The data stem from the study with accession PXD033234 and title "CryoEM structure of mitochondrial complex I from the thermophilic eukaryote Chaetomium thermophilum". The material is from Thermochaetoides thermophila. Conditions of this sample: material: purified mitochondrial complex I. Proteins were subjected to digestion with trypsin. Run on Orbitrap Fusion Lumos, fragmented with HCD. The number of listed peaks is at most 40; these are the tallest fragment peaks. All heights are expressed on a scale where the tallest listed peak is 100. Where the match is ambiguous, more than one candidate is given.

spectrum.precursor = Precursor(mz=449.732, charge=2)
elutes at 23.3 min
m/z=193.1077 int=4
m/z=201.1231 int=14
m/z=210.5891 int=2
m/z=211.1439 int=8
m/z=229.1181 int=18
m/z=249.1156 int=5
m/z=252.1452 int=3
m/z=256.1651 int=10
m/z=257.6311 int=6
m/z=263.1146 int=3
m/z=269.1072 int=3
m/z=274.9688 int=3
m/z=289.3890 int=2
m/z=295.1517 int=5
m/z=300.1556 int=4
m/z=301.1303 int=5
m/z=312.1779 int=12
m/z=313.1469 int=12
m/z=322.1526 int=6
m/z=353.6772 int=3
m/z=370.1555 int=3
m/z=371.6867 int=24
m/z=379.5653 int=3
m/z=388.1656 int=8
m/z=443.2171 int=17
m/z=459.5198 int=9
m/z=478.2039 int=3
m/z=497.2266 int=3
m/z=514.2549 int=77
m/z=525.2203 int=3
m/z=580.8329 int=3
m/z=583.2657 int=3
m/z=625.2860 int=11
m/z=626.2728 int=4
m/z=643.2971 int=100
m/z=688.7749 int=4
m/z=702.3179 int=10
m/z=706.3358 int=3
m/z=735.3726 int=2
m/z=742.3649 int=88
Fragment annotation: y2 +HR = 312.1779 | y3 +M = 443.2171 | y4 +A = 514.2549 | y4²⁺ = 257.6311 | y5 +E = 643.2971 | y5²⁺ = 322.1526 | y6 +V = 742.3649 | y6²⁺ = 371.6867 | b3 +GVV = 256.1651 | y2-NH3 = 295.1517 | y4-NH3 = 497.2266 | y4-NH3²⁺ = 249.1156 | y5-H2O = 625.2860 | y5-NH3 = 626.2728 | y5-H2O²⁺ = 313.1469 | b7-H2O = 706.3358 | VE-CO internal = 201.1231 | VE internal = 229.1181 | MH internal = 269.1072 | VEA internal = 300.1556
Best candidate: GVVEAMHR, near certain, 99%
Calculated mass: 897.4491 Da
Matched intensity: 83%
Bonds covered: 5 of 7
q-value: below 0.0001
Source protein: Prohibitin-like protein (CTHT_0041710, G0SAB8)
Neutral mass: 897.449 Da